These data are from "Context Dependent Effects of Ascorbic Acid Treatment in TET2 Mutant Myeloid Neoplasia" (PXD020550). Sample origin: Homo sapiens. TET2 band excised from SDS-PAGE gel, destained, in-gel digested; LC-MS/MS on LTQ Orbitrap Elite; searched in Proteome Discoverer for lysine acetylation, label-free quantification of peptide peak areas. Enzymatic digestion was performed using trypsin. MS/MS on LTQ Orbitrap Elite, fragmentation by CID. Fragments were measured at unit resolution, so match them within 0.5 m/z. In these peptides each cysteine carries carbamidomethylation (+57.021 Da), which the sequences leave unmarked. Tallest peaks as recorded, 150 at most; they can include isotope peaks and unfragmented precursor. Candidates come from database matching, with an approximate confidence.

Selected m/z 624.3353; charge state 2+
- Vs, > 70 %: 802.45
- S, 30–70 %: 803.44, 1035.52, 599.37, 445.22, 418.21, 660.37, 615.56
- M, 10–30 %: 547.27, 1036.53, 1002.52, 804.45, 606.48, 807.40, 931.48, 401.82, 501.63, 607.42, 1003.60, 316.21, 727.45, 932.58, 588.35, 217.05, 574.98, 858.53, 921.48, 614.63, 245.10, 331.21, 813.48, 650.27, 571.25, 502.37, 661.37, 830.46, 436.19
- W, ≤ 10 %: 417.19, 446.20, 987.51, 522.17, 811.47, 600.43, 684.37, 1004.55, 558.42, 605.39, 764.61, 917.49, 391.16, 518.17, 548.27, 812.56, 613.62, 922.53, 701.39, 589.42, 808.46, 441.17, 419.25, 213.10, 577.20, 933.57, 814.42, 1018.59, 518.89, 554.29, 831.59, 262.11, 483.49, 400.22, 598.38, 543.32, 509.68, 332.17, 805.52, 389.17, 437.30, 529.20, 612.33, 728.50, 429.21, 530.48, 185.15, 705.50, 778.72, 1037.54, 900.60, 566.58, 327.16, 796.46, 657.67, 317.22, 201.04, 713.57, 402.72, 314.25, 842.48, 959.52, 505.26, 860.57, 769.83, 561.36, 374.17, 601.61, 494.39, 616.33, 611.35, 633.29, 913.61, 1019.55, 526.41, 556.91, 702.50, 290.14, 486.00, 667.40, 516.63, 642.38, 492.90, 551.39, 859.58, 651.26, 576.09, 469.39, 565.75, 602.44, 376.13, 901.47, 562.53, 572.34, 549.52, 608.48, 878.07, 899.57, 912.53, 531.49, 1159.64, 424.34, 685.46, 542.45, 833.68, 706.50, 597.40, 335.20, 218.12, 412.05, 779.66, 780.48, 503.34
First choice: VLNNFIESPSK
Confidence: secure
Modifications: none | Calculated monoisotopic mass: 1246.6558 Da | Explained intensity: 40% | From protein: Methylcytosine dioxygenase TET2 (TET2, Q6N021) | Position in protein: 1100-1110 | Protein's organism: Homo sapiens | Observed mass: 1246.656 Da | Cleavage: one end was not made by the enzyme
Fragment assignments: {"331.21": "y3", "418.21": "y4", "547.27": "y5", "660.37": "y6", "807.40": "y7", "921.48": "y8", "1035.52": "y9", "574.98": "y10(2+)", "213.10": "b2", "327.16": "b3", "441.17": "b4", "588.35": "b5", "701.39": "b6", "830.46": "b7", "917.49": "b8", "217.05": "y2-NH3", "400.22": "y4-H2O", "642.38": "y6-H2O", "571.25": "b5-NH3", "684.37": "b6-NH3", "813.48": "b7-NH3", "185.15": "a2", "802.45": "a7", "615.56": "precursor-H2O(2+)", "419.25": "y4 isotope", "548.27": "y5 isotope", "572.34": "b5-NH3 isotope", "589.42": "b5 isotope", "661.37": "y6 isotope", "685.46": "b6-NH3 isotope", "702.50": "b6 isotope", "808.46": "y7 isotope", "814.42": "b7-NH3 isotope", "831.59": "b7 isotope", "922.53": "y8 isotope", "1036.53": "y9 isotope"}